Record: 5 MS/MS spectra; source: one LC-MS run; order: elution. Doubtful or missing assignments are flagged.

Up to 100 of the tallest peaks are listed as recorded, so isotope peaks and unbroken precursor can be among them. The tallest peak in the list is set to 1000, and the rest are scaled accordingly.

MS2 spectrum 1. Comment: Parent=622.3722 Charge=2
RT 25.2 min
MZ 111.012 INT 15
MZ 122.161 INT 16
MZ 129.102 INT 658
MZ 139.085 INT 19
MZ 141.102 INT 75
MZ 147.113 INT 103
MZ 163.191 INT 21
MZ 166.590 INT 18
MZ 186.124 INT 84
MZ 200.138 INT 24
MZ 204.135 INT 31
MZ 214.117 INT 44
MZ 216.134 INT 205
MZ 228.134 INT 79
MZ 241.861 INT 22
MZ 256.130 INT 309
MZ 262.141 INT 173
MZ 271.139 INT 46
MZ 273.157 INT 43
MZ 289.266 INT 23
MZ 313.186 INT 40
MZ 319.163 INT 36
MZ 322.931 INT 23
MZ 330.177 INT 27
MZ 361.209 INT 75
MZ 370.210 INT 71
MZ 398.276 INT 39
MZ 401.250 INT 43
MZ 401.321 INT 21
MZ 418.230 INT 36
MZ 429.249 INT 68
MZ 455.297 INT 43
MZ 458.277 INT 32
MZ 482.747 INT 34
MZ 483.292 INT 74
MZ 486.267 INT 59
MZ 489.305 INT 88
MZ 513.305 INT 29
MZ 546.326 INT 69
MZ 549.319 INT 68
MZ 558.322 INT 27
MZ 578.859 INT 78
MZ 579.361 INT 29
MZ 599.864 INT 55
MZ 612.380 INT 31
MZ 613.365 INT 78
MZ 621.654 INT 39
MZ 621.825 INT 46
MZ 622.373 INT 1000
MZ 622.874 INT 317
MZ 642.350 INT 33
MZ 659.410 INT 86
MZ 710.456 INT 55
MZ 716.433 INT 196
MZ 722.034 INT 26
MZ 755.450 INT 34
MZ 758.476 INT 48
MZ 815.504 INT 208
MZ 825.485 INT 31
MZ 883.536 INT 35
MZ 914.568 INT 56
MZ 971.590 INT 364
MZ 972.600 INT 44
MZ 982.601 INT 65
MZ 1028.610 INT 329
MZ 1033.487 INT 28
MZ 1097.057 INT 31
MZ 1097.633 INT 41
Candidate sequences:
1. SKGGVVGIK[Carbamidomethyl]VDK | 50%
2. another sequence or form | 50%
Annotated peaks: [(622.373, "parent++"), (129.102, "y1-H2O+"), (971.590, "y9+"), (1028.610, "y10+"), (622.874, "parent++ isotope"), (256.130, "b3-NH3+"), (815.504, "y7+"), (216.134, "b2+"), (716.433, "y6+"), (262.141, "y2+"), (147.113, "y1+"), (659.410, "y5+"), (186.124, "internal KG"), (613.365, "parent-H2O++"), (578.859, "y11++"), (361.209, "y3+"), (483.292, "b10-NH3++"), (546.326, "y4+"), (429.249, "b5+"), (549.319, "b11++"), (982.601, "b10+"), (914.568, "y8+"), (972.600, "y9+ isotope"), (214.117, "internal GGV"), (273.157, "b3+"), (401.250, "a5+"), (455.297, "internal VGIK[Carbamidomethyl]"), (1097.633, "b11+"), (313.186, "internal GGVV"), (398.276, "internal IK[Carbamidomethyl]V"), (883.536, "b9+"), (513.305, "internal IK[Carbamidomethyl]VD"), (579.361, "y11++ isotope"), (330.177, "b4+")]

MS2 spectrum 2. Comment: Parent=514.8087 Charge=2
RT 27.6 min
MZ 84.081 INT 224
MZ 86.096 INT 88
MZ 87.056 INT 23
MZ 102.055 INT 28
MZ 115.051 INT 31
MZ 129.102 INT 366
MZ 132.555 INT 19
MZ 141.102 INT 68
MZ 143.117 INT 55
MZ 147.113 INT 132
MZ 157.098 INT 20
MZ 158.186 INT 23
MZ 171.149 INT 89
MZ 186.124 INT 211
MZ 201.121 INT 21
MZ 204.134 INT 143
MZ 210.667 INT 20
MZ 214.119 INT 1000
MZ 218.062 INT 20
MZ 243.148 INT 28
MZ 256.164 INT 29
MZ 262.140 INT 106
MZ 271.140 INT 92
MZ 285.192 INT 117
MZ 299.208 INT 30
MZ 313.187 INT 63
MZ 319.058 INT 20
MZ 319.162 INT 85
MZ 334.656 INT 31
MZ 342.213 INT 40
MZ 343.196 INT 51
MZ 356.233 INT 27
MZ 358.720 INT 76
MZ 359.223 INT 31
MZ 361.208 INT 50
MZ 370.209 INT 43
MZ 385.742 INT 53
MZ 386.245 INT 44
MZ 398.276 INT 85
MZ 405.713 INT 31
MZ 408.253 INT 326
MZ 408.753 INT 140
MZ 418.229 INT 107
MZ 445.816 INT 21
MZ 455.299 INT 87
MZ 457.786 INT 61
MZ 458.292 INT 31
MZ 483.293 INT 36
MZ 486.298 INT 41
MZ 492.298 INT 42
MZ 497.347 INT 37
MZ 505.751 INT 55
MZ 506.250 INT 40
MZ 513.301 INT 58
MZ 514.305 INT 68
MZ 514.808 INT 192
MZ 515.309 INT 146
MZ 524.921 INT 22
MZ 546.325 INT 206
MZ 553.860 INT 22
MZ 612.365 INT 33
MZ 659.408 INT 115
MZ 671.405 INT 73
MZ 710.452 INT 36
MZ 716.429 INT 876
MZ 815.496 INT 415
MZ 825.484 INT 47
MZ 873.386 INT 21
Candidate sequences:
1. GGVVGIKVDK[Carbamidomethyl] | 45%
2. GGVVGIKVD[Carbamidomethyl]K | 15%
3. GGVVGIK[Carbamidomethyl]VDK | 15%
4. another sequence or form | 25%
Localization is not certain.
Annotated peaks for the first candidate: [(214.119, "b3+"), (716.429, "y6+"), (815.496, "y7+"), (129.102, "internal GV-CO"), (408.253, "y7++"), (84.081, "Imm-K-NH3"), (186.124, "a3+"), (546.325, "y4+"), (514.808, "parent++"), (515.309, "parent++ isotope"), (204.134, "y1+"), (408.753, "y7++ isotope"), (285.192, "a4+"), (659.408, "y5+"), (418.229, "y3+"), (86.096, "Imm-L/I"), (455.299, "a6+"), (319.162, "y2+"), (398.276, "internal VGIK"), (358.720, "y6++"), (313.187, "b4+"), (457.786, "y8++"), (343.196, "internal KVD"), (825.484, "b9+"), (370.209, "b5+"), (486.298, "y9++"), (342.213, "a5+"), (710.452, "b8+"), (483.293, "b6+"), (115.051, "b2+"), (359.223, "y6++ isotope"), (299.208, "internal GIK"), (256.164, "internal GVV"), (87.056, "a2+"), (157.098, "internal GV")]

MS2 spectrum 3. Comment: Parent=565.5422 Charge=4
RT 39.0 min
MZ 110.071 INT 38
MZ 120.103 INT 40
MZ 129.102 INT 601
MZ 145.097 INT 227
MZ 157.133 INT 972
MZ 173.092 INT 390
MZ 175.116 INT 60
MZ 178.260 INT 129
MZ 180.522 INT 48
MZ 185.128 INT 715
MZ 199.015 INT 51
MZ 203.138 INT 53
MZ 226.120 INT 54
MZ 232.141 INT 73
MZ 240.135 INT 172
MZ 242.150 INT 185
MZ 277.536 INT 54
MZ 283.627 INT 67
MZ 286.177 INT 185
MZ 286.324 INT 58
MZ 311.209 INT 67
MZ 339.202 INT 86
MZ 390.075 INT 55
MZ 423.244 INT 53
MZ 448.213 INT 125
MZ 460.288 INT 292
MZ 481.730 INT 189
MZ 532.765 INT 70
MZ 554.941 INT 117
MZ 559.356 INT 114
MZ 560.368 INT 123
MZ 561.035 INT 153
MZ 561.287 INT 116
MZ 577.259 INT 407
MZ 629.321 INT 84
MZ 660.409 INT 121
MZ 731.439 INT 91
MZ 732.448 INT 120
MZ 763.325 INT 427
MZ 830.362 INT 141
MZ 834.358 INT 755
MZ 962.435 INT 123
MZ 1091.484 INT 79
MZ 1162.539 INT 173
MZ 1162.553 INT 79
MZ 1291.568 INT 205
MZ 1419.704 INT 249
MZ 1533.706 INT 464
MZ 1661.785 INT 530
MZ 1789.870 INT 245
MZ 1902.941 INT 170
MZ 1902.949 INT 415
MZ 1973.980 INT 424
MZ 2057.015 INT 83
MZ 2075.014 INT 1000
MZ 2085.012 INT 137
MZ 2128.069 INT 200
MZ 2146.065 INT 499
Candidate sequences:
1. LATALQKLEEAEKAADESE[Carbamidomethyl]R | 65%
2. another sequence or form | 35%
Annotated peaks: [(2075.014, "y18+"), (157.133, "a2+"), (834.358, "y7+"), (185.128, "b2+"), (1661.785, "y14+"), (2146.065, "y19+"), (1533.706, "y13+"), (763.325, "y6+"), (1973.980, "y17+"), (577.259, "y4+"), (173.092, "internal AT"), (1789.870, "y15+"), (145.097, "internal AT-CO"), (1291.568, "y11+"), (2128.069, "y19-H2O+"), (481.730, "y8++"), (286.177, "b3+"), (242.150, "internal LQ"), (1162.539, "y10+"), (1902.941, "y16+"), (561.035, "parent-H2O++++"), (2085.012, "b19+"), (448.213, "y3+"), (962.435, "y8+"), (561.287, "parent-NH3++++"), (339.202, "b4-H2O+"), (2057.015, "y18-H2O+"), (1091.484, "y9+"), (175.116, "y1+")]

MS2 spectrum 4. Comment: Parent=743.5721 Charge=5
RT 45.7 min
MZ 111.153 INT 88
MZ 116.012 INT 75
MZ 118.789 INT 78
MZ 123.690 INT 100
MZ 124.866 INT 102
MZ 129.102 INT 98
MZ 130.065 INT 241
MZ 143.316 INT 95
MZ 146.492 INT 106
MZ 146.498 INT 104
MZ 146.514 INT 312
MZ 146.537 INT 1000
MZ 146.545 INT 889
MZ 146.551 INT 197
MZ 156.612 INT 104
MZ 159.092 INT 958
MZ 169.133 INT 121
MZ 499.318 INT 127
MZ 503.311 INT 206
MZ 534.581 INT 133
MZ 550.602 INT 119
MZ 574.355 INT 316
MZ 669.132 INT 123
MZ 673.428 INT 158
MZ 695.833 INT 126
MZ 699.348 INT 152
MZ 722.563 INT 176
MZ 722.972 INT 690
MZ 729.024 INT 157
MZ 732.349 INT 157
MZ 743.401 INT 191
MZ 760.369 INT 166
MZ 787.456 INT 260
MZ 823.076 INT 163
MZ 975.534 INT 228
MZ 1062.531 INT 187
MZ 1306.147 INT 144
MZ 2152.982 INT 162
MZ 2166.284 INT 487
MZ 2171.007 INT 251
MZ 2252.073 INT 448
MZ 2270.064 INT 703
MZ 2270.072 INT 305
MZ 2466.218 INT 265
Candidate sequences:
1. LGVHALSC[Carbamidomethyl]H[Carbamidomethyl]GWILGEHGDSSVPVWSGMNVAGVSLK | 15%
2. LGVH[Carbamidomethyl]ALSC[Carbamidomethyl]HGWILGEHGDSSVPVWSGMNVAGVSLK | 10%
3. [Carbamidomethyl]-LGVHALSC[Carbamidomethyl]HGWILGEHGDSSVPVWSGMNVAGVSLK | 5%
4. another sequence or form | 70%
Localization is not certain.
Annotated peaks for the first candidate: [(159.092, "Imm-W"), (2252.073, "b21-H2O+"), (574.355, "y6+"), (2270.072, "b21+"), (2466.218, "b23+"), (787.456, "y8+"), (2171.007, "b20+"), (975.534, "y10+"), (503.311, "y5+"), (2152.982, "b20-H2O+"), (673.428, "y7+"), (129.102, "y1-H2O+")]

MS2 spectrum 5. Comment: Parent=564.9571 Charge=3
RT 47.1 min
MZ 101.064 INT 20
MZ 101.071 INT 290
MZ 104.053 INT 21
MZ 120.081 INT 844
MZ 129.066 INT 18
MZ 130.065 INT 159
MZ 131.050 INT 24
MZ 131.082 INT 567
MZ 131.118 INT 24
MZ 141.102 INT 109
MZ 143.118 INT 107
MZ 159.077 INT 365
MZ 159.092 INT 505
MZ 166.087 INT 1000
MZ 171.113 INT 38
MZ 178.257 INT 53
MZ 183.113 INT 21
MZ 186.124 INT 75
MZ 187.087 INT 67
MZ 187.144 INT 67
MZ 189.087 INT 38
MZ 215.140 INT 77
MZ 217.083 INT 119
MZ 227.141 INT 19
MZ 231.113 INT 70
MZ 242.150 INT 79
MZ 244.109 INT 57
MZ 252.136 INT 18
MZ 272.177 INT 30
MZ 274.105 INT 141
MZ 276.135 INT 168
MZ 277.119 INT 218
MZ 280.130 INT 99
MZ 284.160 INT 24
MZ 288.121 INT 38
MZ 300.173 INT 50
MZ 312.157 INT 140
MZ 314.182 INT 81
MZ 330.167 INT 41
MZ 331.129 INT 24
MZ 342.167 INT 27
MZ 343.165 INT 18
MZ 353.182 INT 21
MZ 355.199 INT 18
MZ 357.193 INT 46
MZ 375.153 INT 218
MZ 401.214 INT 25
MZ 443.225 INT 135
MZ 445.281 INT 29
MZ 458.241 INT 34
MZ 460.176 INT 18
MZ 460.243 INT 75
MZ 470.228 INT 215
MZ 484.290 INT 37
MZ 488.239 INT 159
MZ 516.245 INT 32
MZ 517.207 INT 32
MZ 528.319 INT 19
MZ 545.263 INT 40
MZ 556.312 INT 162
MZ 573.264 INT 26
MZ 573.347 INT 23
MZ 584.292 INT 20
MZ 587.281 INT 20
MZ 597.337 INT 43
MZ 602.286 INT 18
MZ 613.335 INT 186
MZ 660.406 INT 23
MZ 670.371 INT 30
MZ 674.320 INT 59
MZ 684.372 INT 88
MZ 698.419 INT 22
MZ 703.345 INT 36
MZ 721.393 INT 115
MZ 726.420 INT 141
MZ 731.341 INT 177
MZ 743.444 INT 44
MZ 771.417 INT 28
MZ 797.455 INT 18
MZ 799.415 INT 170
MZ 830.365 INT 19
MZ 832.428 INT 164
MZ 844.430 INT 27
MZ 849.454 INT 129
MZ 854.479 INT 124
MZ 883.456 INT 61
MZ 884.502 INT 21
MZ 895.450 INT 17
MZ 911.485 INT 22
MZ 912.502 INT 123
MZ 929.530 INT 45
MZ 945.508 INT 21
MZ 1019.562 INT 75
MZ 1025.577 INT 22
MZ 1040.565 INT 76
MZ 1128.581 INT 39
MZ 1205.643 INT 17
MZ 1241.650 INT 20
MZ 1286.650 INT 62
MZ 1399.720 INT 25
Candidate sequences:
1. SADTLWGIQK[Carbamidomethyl]ELQF | 45%
2. SADTLWGIQKE[Carbamidomethyl]LQF | 30%
3. another sequence or form | 25%
Localization is not certain.
Annotated peaks for the first candidate: [(166.087, "y1+"), (120.081, "Imm-F"), (131.082, "a2+"), (159.092, "Imm-W"), (159.077, "b2+"), (101.071, "Imm-Q"), (375.153, "b4+"), (277.119, "y2-NH3+"), (470.228, "b5-H2O+"), (731.341, "b7+"), (276.135, "y2-H2O+"), (832.428, "y6-NH3+"), (556.312, "internal IQK[Carbamidomethyl]E"), (488.239, "b5+"), (274.105, "b3+"), (312.157, "internal DTL-H2O"), (443.225, "internal QK[Carbamidomethyl]E"), (849.454, "y6+"), (217.083, "internal DT"), (721.393, "y5+"), (143.118, "internal GI-CO"), (314.182, "internal QK[Carbamidomethyl]"), (242.150, "internal IQ"), (215.140, "internal TL"), (1019.562, "y8+"), (460.243, "a5+"), (187.144, "internal TL-CO"), (1286.650, "b11+"), (674.320, "b6+"), (244.109, "internal WG"), (300.173, "internal LW"), (357.193, "internal LWG"), (330.167, "internal DTL"), (189.087, "internal DT-CO"), (288.121, "internal ADT"), (171.113, "internal GI"), (484.290, "internal GIQK[Carbamidomethyl]"), (703.345, "a7+"), (458.241, "internal TLWG"), (272.177, "internal LW-CO"), (844.430, "b8+"), (1399.720, "b12+"), (945.508, "y7-NH3+"), (1205.643, "y9+")]

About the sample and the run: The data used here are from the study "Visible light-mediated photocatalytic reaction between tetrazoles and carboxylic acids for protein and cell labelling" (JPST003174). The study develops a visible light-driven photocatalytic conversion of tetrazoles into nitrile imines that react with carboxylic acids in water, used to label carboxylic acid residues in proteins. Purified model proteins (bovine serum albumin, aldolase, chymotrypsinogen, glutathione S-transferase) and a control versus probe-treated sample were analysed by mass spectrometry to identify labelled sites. Experimental condition: material: aldolase protein. Enzyme used for proteolysis: trypsin. The fragments were produced by HCD.